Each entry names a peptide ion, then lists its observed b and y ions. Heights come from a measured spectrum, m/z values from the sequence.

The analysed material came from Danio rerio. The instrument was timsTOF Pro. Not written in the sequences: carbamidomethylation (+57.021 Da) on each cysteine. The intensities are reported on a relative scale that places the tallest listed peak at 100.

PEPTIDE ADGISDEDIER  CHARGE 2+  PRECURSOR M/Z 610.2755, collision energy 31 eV
187.071	8	b2
244.093	39	b3
304.162	18	y2
357.177	14	b4
532.273	100	y4
661.315	34	y5
776.342	21	y6
863.374	34	y7
976.458	8	y8
1033.480	6	y9

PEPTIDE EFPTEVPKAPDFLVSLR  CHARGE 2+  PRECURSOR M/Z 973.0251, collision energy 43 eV
374.171	53	b3
375.235	38	y3
474.303	43	y4
475.219	44	b4
587.388	57	y5
604.261	58	b5
703.330	39	b6
734.456	42	y6
800.383	39	b7
946.536	13	y8
999.515	27	b9
1017.573	100	y9
1242.720	57	y11

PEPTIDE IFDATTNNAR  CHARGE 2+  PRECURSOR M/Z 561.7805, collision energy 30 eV
261.160	28	b2
360.199	22	y3
376.187	33	b3
447.224	18	b4
474.242	33	y4
575.290	73	y5
676.337	100	y6
747.374	45	y7
862.401	66	y8
948.442	7	b9
1009.470	23	y9

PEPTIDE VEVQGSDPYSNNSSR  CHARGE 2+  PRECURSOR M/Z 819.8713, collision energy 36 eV
229.118	72	b2
262.151	33	y2
328.187	44	b3
349.183	50	y3
456.245	100	b4
463.226	20	y4
513.267	24	b5
577.269	39	y5
600.299	61	b6
664.301	52	y6
715.326	42	b7
812.378	42	b8
827.364	44	y7
924.417	50	y8
975.442	39	b9
1039.444	29	y9
1126.476	19	y10
1183.497	8	y11
1311.556	8	y12
1539.667	10	y14

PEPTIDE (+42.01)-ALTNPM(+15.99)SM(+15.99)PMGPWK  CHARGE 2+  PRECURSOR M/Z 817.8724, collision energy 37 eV
328.187	50	b3
487.266	38	y4
539.282	100	b5
686.318	16	b6
715.360	82	y6
773.350	46	b7
862.395	20	y7
949.427	64	y8
1096.462	48	y9
1193.515	18	y10

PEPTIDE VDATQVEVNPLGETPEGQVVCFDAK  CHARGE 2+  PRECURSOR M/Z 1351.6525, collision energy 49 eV
218.150	100	y2
333.177	9	y3
480.245	18	y4
614.314	80	b6
640.276	18	y5
739.344	21	y6
743.357	14	b7
838.413	23	y7
842.425	43	b8
956.468	10	b9
1152.535	40	y10
1166.605	22	b11
1223.627	14	b12
1249.588	46	y11
1350.636	11	y12
1352.669	37	b13

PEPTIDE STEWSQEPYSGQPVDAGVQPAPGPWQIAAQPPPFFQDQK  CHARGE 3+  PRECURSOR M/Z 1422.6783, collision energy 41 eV
504.209	30	b4
518.257	19	y4
552.280	40	y9^2
719.299	9	b6
848.342	8	b7
1006.499	18	y8
1026.521	10	y18^2
1103.552	9	y9
1108.458	22	b9
1110.565	100	y20^2
1174.595	19	y21^2
1231.611	8	y10
1252.640	46	y23^2

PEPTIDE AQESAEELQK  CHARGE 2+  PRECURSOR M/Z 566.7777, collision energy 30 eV
275.171	82	y2
329.146	64	b3
388.255	100	y3
416.178	18	b4
487.215	18	b5
517.298	93	y4
616.257	46	b6
646.341	79	y5
717.378	86	y6
804.410	95	y7
858.384	98	b8
933.452	95	y8

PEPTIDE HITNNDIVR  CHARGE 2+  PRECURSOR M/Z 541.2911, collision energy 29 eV
251.150	100	b2
387.271	80	y3
466.241	72	b4
616.341	54	y5
695.311	15	b6
730.384	51	y6
831.432	13	y7
944.516	27	y8

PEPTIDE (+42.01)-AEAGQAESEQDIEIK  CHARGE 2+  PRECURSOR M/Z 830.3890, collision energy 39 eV
243.098	56	b2
260.197	36	y2
314.135	100	b3
371.156	61	b4
389.239	68	y3
499.215	38	b5
502.324	53	y4
570.252	69	b6
617.350	39	y5
699.294	40	b7
745.409	26	y6
786.326	9	b8
874.452	37	y7
961.484	24	y8
1090.526	12	y9
1161.563	21	y10
1346.643	9	y12